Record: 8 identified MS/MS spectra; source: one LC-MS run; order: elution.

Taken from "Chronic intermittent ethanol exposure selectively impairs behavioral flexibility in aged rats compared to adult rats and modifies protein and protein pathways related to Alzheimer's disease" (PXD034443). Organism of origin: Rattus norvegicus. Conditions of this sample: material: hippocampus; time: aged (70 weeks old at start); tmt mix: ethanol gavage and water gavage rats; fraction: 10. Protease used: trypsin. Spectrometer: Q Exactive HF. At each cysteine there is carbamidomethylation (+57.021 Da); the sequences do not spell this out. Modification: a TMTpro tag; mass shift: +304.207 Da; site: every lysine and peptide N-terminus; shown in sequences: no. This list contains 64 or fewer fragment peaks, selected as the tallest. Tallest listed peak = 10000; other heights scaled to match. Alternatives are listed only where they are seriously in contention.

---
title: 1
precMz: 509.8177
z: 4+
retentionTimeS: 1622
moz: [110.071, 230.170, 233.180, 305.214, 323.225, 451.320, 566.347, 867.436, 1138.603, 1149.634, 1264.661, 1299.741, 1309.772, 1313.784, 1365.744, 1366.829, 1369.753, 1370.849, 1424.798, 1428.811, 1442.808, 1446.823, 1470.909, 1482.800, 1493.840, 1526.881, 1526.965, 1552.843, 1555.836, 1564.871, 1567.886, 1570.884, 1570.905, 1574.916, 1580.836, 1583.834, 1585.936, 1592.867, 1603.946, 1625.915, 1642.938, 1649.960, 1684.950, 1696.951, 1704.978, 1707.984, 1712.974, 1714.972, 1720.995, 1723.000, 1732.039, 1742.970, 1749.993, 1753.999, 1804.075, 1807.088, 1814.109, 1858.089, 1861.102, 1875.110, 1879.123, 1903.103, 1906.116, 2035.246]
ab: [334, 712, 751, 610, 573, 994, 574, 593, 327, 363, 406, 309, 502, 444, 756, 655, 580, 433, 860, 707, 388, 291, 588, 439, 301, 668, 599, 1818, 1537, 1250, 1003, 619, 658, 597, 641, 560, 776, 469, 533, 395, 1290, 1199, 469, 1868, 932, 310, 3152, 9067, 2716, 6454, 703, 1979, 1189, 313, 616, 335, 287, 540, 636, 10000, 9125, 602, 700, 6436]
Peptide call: KKGEDDK, high
Ions assigned: 305.214 is cleaved tag | 451.320 is y1 | 566.347 is y2 | 867.436 is y5 | 1299.741 is y6 | 1470.909 is b5 | 1585.936 is b6

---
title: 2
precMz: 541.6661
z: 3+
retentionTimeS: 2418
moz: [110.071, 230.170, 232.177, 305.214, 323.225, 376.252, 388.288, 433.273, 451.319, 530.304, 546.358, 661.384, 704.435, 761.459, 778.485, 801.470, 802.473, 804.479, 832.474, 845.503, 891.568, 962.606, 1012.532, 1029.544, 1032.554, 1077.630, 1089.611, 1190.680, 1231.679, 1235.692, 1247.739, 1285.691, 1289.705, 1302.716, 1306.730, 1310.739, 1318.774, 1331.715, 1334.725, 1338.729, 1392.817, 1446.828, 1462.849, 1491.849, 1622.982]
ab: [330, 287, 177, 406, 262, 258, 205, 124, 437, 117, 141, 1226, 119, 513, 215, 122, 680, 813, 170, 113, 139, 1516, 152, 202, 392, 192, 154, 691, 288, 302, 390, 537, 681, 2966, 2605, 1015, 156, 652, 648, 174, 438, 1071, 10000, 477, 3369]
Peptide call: AGLDAIGNRK, high
Ions assigned: 305.214 is cleaved tag | 376.252 is b1 | 433.273 is b2 | 451.319 is y1 | 546.358 is b3 | 661.384 is b4 | 704.435 is y3-NH3 | 761.459 is y4-NH3 | 778.485 is y4 | 845.503 is b6 | 891.568 is y5 | 962.606 is y6 | 1077.630 is y7 | 1247.739 is y9 | 1622.982 is parent

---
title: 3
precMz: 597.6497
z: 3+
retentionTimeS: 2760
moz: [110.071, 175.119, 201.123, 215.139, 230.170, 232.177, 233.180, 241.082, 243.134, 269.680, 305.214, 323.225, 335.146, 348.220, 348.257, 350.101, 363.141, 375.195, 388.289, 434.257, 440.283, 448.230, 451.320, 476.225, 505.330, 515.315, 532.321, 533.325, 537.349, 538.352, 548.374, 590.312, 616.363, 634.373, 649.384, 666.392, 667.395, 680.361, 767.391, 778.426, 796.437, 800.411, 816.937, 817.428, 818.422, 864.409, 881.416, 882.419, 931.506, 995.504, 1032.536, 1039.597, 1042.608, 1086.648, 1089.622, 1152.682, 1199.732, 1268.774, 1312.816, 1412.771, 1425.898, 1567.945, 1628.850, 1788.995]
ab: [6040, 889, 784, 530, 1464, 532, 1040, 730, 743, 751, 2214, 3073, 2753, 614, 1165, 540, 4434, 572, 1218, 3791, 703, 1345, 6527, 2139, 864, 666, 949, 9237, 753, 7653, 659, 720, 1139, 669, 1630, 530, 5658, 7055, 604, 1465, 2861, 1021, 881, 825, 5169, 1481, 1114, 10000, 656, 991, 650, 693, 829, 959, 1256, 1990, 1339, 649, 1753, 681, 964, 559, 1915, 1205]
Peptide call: EVM(ox)SDLEESK, very high
Ions assigned: 215.139 is LE-CO internal | 243.134 is LE internal | 269.680 is y2(2+) | 305.214 is cleaved tag | 350.101 is M(ox)SD internal | 434.257 is b1 | 451.320 is y1 | 505.330 is a2 | 515.315 is b2-H2O | 533.325 is b2 | 538.352 is y2 | 616.363 is b3-CH4SO | 649.384 is y3-H2O | 667.395 is y3 | 680.361 is b3 | 767.391 is b4 | 778.426 is y4-H2O | 796.437 is y4 | 818.422 is b5-CH4SO | 864.409 is b5-H2O | 882.419 is b5 | 931.506 is b6-CH4SO | 995.504 is b6

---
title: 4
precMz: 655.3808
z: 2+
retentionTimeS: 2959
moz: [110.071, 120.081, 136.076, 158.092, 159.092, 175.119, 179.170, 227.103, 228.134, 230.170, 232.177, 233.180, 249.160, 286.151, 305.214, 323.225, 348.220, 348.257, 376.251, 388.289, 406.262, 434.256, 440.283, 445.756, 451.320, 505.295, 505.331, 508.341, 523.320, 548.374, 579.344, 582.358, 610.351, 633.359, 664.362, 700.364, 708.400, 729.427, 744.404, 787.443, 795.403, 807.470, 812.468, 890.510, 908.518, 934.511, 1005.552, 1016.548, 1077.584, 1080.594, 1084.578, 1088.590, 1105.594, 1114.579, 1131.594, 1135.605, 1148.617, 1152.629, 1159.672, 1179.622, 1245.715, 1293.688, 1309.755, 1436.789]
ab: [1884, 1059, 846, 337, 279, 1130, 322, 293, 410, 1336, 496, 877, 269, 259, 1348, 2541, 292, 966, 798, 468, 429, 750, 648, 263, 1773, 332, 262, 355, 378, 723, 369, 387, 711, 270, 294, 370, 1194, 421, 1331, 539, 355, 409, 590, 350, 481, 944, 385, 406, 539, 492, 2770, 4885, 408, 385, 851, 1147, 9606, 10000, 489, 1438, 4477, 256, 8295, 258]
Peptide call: AFGQVTVAGR, high
Ions assigned: 120.081 is Imm-F | 158.092 is y1-NH3 | 175.119 is y1 | 286.151 is y3-NH3 | 305.214 is cleaved tag | 348.257 is a1 | 376.251 is b1 | 523.320 is b2 | 708.400 is b4 | 787.443 is y8 | 807.470 is b5 | 890.510 is b6-H2O | 908.518 is b6 | 934.511 is y9 | 1309.755 is parent

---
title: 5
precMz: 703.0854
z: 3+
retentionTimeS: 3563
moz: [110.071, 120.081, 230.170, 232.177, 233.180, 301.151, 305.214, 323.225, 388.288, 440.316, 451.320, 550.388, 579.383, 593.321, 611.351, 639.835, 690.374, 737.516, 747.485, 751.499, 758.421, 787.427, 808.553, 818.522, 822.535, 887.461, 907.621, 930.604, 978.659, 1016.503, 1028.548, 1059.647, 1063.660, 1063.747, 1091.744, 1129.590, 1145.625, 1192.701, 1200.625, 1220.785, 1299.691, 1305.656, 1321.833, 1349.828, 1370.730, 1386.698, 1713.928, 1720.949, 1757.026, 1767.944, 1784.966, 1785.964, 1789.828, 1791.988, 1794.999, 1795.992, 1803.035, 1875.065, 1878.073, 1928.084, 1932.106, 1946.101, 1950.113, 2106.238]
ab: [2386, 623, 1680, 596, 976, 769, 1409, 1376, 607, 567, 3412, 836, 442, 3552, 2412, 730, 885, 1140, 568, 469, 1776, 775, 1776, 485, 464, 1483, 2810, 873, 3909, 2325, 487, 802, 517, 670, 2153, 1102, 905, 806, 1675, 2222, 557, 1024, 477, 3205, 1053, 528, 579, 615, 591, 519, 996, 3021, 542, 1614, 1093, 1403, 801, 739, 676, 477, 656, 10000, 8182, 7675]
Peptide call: KAVAIEEFCK, very high
Ions assigned: 120.081 is Imm-F | 305.214 is cleaved tag | 451.320 is y1 | 611.351 is y2 | 737.516 is b1 | 758.421 is y3 | 808.553 is b2 | 887.461 is y4 | 907.621 is b3 | 978.659 is b4 | 1016.503 is y5 | 1063.747 is a5 | 1091.744 is b5 | 1129.590 is y6 | 1200.625 is y7 | 1220.785 is b6 | 1299.691 is y8 | 1321.833 is a7 | 1349.828 is b7 | 1370.730 is y9

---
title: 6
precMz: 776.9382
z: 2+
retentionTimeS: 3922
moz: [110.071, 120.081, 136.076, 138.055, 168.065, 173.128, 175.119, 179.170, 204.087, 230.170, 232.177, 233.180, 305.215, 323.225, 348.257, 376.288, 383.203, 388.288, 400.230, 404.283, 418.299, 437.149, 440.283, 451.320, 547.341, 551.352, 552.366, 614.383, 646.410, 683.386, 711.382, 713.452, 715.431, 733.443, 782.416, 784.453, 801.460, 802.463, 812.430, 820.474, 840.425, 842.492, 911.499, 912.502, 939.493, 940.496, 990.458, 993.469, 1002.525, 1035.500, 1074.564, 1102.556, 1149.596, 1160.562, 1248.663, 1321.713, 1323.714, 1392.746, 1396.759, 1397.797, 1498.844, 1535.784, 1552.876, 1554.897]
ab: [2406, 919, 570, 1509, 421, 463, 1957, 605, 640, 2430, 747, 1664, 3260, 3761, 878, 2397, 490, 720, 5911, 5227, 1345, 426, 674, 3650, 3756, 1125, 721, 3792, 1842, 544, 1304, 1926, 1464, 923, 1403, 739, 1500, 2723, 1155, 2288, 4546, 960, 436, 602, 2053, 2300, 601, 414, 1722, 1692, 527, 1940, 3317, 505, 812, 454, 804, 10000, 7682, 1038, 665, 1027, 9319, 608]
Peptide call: VFCEVYK, very high
Ions assigned: 120.081 is Imm-F | 136.076 is Imm-Y | 305.215 is cleaved tag | 376.288 is a1 | 404.283 is b1 | 437.149 is FCE internal | 451.320 is y1 | 551.352 is b2 | 614.383 is y2 | 683.386 is a3 | 711.382 is b3 | 713.452 is y3 | 812.430 is a4 | 840.425 is b4 | 842.492 is y4 | 911.499 is a5 | 939.493 is b5 | 940.496 is b5+i | 1002.525 is y5 | 1074.564 is a6 | 1102.556 is b6 | 1149.596 is y6 | 1552.876 is parent

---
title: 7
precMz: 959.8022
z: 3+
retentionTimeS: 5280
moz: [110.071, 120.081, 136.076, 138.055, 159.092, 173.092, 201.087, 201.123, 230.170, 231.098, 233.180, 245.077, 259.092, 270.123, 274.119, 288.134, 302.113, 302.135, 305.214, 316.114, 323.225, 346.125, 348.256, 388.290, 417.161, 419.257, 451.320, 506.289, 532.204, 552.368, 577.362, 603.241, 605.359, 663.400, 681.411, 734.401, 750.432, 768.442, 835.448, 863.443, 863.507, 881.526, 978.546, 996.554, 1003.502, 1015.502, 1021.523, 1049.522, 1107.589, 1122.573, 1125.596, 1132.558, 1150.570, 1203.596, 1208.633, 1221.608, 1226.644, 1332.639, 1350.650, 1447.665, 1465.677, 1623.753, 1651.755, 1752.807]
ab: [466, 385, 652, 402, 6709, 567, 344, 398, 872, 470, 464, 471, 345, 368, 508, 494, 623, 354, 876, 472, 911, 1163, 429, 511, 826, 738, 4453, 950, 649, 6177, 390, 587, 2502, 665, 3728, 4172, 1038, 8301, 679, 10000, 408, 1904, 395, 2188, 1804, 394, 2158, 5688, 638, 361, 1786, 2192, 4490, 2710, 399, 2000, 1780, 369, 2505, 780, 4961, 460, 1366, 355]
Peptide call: NSVEEWTAEDWTEDLSETK, very high
Ions assigned: 159.092 is Imm-W | 173.092 is TA internal | 201.087 is AE internal | 201.123 is LS internal | 231.098 is TE internal | 245.077 is ED internal | 259.092 is EE internal | 270.123 is WT-H2O internal | 274.119 is DW-CO internal | 288.134 is WT internal | 302.113 is DW internal | 302.135 is TAE internal | 305.214 is cleaved tag | 316.114 is AED internal | 346.125 is TED internal | 417.161 is TAED internal | 419.257 is b1 | 451.320 is y1 | 506.289 is b2 | 532.204 is EDWT internal | 552.368 is y2 | 577.362 is a3 | 605.359 is b3 | 663.400 is y3-H2O | 681.411 is y3 | 734.401 is b4 | 750.432 is y4-H2O | 768.442 is y4 | 835.448 is a5 | 863.443 is b5 | 881.526 is y5 | 978.546 is y6-H2O | 996.554 is y6 | 1021.523 is a6 | 1049.522 is b6 | 1107.589 is y7-H2O | 1122.573 is a7 | 1125.596 is y7 | 1132.558 is b7-H2O | 1150.570 is b7 | 1203.596 is b8-H2O | 1208.633 is y8-H2O | 1221.608 is b8 | 1226.644 is y8 | 1332.639 is b9-H2O | 1350.650 is b9 | 1447.665 is b10-H2O | 1465.677 is b10 | 1623.753 is a11 | 1651.755 is b11 | 1752.807 is b12

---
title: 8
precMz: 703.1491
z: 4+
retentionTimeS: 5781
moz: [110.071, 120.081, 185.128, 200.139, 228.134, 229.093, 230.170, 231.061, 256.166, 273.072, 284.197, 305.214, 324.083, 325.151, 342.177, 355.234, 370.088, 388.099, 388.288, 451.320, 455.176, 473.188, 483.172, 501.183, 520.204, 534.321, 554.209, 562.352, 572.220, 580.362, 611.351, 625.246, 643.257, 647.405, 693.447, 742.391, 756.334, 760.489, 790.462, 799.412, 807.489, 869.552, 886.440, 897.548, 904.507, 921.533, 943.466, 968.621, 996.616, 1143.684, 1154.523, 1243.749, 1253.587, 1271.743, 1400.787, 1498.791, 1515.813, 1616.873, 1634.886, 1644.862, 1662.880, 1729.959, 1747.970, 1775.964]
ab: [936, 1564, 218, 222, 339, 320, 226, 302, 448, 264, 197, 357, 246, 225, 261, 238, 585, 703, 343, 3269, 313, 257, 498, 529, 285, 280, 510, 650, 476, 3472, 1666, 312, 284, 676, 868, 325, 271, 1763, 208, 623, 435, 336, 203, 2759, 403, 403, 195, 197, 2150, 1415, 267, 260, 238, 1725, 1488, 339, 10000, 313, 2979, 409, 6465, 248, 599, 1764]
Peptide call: TQLLHVFQEDFILNNLEK, very high
Ions assigned: 110.071 is Imm-H | 120.081 is Imm-F | 200.139 is LN-CO internal | 228.134 is LN internal | 229.093 is NN internal | 305.214 is cleaved tag | 342.177 is LNN internal | 355.234 is QLL internal | 451.320 is y1 | 520.204 is FQED internal | 534.321 is b2 | 562.352 is y2-H2O | 580.362 is y2 | 647.405 is b3 | 693.447 is y3 | 760.489 is b4 | 790.462 is y4-NH3 | 807.489 is y4 | 869.552 is a5 | 897.548 is b5 | 904.507 is y5-NH3 | 921.533 is y5 | 968.621 is a6 | 996.616 is b6 | 1143.684 is b7 | 1243.749 is a8 | 1271.743 is b8 | 1400.787 is b9 | 1498.791 is b10-NH3 | 1515.813 is b10 | 1634.886 is a11 | 1644.862 is b11-H2O | 1662.880 is b11 | 1747.970 is a12 | 1775.964 is b12